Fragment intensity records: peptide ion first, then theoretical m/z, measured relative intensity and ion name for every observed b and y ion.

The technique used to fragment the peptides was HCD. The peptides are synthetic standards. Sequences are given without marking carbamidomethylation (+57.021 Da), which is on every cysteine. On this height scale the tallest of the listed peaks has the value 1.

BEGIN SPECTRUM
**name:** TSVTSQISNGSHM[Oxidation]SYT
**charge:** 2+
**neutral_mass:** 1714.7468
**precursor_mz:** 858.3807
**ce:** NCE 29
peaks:
[189.0870,0.22] b2
[283.1288,0.08] y2
[288.1554,0.10] b3
[476.2351,0.21] b5
[604.2937,0.15] b6
[654.2552,0.20] y5
[717.3777,0.19] b7
[741.2872,0.06] y6
[798.3087,0.21] y7
[912.3516,0.19] y8
[999.3836,1.00] y9
[1112.4677,0.49] y10
[1240.5262,0.20] y11
END SPECTRUM

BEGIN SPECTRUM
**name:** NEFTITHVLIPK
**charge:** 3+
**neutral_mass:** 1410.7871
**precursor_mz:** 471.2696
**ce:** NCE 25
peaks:
[147.1128,0.05] y1
[244.0928,0.24] b2
[244.1656,0.39] y2
[353.7342,0.05] y6++
[357.2496,0.05] y3
[391.1612,0.05] b3
[404.2580,0.21] y7++
[460.8000,0.29] y8++
[470.3337,0.05] y4
[511.3239,0.71] y9++
[569.4021,0.08] y5
[584.8581,1.00] y10++
[649.3793,0.11] y11++
[706.4610,0.03] y6
[807.5087,0.08] y7
[920.5928,0.05] y8
END SPECTRUM

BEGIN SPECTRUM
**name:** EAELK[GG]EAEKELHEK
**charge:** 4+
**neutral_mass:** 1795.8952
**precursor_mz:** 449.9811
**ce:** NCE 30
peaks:
[147.1128,0.39] y1
[201.0870,0.34] b2
[207.1108,0.05] y3++
[263.6528,0.17] y4++
[276.1554,0.31] y2
[328.1741,0.06] y5++
[328.5101,0.22] y8+++
[330.1296,0.08] b3
[392.2216,0.37] y6++
[413.2143,0.40] y3
[443.2193,0.09] b7++
[452.2369,0.14] y10+++
[456.7429,0.29] y7++
[489.9316,0.32] y11+++
[492.2614,1.00] y8++
[526.2984,0.35] y4
[556.6248,0.07] y13+++
[556.7828,0.92] y9++
[655.3409,0.55] y5
[677.8517,0.33] y10++
[734.3937,0.16] y11++
[783.4359,0.26] y6
[885.4312,0.09] b7
[912.4785,0.08] y7
[1014.4738,0.05] b8
[1112.5582,0.05] y9
END SPECTRUM

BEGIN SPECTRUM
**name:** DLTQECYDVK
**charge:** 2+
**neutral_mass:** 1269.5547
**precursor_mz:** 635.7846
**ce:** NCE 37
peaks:
[147.1128,0.61] y1
[229.1183,0.73] b2
[246.1812,1.00] y2
[330.1660,0.12] b3
[342.6547,0.02] y5++
[361.2082,0.36] y3
[458.2245,0.01] b4
[524.2715,0.34] y4
[587.2672,0.02] b5
[684.3021,0.48] y5
[813.3447,0.55] y6
[941.4033,0.16] y7
[1042.4509,0.29] y8
END SPECTRUM

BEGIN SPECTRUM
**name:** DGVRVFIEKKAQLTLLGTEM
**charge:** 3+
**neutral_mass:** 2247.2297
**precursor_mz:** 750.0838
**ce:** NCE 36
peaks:
[150.0583,1.00] y1
[272.1241,0.04] b3
[279.1009,0.21] y2
[337.6847,0.04] b6++
[380.1486,0.09] y3
[428.2252,0.12] b4
[437.1701,0.05] y4
[527.2936,0.11] b5
[550.2542,0.04] y5
[586.8430,0.09] b10++
[622.3615,0.07] b11++
[674.3621,0.23] b6
[686.3908,0.12] b12++
[742.9328,0.23] b13++
[787.4461,0.23] b7
[793.4567,0.26] b14++
[849.9987,0.42] b15++
[906.5407,0.21] b16++
[916.4887,0.26] b8
[935.0515,0.12] b17++
[985.5753,0.11] b18++
[1044.5836,0.12] b9
[1050.0966,0.05] b19++
[1172.6786,0.04] b10
END SPECTRUM

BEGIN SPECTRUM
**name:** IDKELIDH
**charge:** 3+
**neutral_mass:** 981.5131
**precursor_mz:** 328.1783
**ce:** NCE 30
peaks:
[156.0768,1.00] y1
[229.1183,0.04] b2
[271.1037,0.81] y2
[377.7083,0.10] y6++
[384.1878,0.25] y3
[435.2218,0.09] y7++
[486.2558,0.09] b4
[497.2718,0.23] y4
[599.3399,0.04] b5
[626.3144,0.30] y5
END SPECTRUM

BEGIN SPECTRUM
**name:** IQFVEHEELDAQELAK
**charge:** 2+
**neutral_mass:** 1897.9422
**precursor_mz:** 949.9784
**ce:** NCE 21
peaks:
[147.1128,0.16] y1
[218.1499,0.24] y2
[242.1499,0.44] b2
[389.2183,0.37] b3
[460.2766,0.24] y4
[488.2867,0.19] b4
[617.3293,0.25] b5
[659.3723,0.66] y6
[754.3882,0.27] b6
[755.8728,0.17] y13++
[774.3992,0.18] y7
[784.8650,0.36] b13++
[829.4070,1.00] y14++
[876.9256,0.24] b15++
[883.4308,0.14] b7
[887.4833,0.17] y8
[893.4363,0.22] y15++
[1012.4734,0.12] b8
[1016.5259,0.23] y9
[1125.5575,0.19] b9
[1145.5685,0.35] y10
[1240.5845,0.39] b10
[1282.6273,0.55] y11
[1568.7228,0.13] b13
[1657.8068,0.18] y14
[1681.8068,0.13] b14
[1752.8439,0.16] b15
END SPECTRUM

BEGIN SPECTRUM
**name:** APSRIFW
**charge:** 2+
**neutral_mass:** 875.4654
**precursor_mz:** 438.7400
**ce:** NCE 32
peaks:
[169.0972,0.12] b2
[256.1292,0.05] b3
[403.2214,0.21] y6++
[621.3508,0.28] y4
[708.3828,1.00] y5
[805.4355,0.12] y6
END SPECTRUM

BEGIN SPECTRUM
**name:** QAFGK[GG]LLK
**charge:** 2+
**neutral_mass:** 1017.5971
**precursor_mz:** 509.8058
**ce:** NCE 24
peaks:
[147.1128,0.60] y1
[200.1030,0.33] b2
[260.1969,0.28] y2
[336.7238,0.05] y5++
[347.1714,0.10] b3
[373.2809,0.32] y3
[404.1928,0.03] b4
[410.2580,0.60] y6++
[445.7766,0.04] y7++
[615.4188,0.15] y4
[672.4403,0.75] y5
[759.4148,0.02] b6
[819.5087,1.00] y6
[872.4988,0.08] b7
[890.5458,0.16] y7
END SPECTRUM

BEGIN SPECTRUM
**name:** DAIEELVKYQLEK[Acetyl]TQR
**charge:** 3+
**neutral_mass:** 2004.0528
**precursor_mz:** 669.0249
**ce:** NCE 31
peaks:
[175.1190,0.06] y1
[187.0713,0.26] b2
[300.1554,0.20] b3
[303.1775,0.04] y2
[404.2252,0.12] y3
[408.7323,0.02] y6++
[429.1980,0.05] b4
[554.2933,0.02] y8++
[558.2406,0.07] b5
[574.3307,0.19] y4
[618.3408,0.50] y9++
[667.8750,0.34] y10++
[671.3246,0.05] b6
[703.3734,0.31] y5
[724.4170,0.25] y11++
[770.3931,0.06] b7
[788.9383,0.54] y12++
[816.4574,0.33] y6
[853.4596,1.00] y13++
[910.0016,0.16] y14++
[944.5160,0.27] y7
[945.5202,0.05] y15++
[1061.5514,0.02] b9
[1107.5793,0.56] y8
[1189.6100,0.03] b10
[1235.6743,0.25] y9
[1334.7427,0.05] y10
END SPECTRUM

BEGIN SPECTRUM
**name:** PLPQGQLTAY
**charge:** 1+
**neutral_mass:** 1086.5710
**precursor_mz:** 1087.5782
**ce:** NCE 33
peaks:
[211.1441,0.16] b2
[253.1183,0.03] y2
[308.1969,0.02] b3
[436.2554,0.10] b4
[493.2769,0.08] b5
[595.3086,0.04] y5
[621.3355,0.25] b6
[652.3301,0.07] y6
[734.4196,0.20] b7
[835.4672,0.09] b8
[877.4414,1.00] y8
[906.5043,0.10] b9
[990.5255,0.07] y9
END SPECTRUM